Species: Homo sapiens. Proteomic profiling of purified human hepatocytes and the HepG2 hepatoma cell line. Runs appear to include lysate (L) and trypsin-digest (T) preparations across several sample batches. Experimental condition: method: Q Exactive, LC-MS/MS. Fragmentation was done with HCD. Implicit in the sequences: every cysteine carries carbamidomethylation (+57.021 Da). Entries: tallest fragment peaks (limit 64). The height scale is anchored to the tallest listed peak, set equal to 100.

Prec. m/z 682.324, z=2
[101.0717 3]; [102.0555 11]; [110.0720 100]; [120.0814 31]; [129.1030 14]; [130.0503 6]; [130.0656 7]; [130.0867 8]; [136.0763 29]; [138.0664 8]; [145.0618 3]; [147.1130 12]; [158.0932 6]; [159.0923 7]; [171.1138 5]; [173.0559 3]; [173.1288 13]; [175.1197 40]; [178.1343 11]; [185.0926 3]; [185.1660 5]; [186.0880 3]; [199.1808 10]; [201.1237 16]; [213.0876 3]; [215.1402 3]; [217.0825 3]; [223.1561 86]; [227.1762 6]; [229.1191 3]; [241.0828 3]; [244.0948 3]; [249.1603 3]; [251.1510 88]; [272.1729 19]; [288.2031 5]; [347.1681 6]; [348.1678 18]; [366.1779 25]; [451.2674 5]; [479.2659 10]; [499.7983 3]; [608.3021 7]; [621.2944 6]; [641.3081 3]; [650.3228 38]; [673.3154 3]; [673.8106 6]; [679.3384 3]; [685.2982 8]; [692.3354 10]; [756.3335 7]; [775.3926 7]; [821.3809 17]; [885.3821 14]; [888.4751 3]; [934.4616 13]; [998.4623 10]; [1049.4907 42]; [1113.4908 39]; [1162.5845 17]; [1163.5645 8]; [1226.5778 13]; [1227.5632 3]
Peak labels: 175.12 y1 +R, 685.30 y5, 756.33 y6 +A, 885.38 y7 +E, 998.46 y8 +I, 1113.49 y9 +D, 1226.58 y10 +L, 251.15 b2 +HL, 366.18 b3 +D, 479.27 b4 +I, 608.30 b5 +E, 679.34 b6 +A, 158.09 y1-NH3, 692.34 y6-CH4SO, 821.38 y7-CH4SO, 934.46 y8-CH4SO, 1049.49 y9-CH4SO, 348.17 b3-H2O, 223.16 a2, 451.27 a4, 650.32 p-CH4SO²⁺, 673.32 p-H2O²⁺, 673.81 p-NH3²⁺, 201.12 internal LD-CO, 229.12 internal LD, 102.06 Imm-E, 110.07 Imm-H, 120.08 Imm-F
Proposed peptides:
- HLDIEAFTM[Oxidation]DR (confident)
Matched intensity: 73%; Bonds covered: 7 of 10; Order not shown by the fragments: F7-D10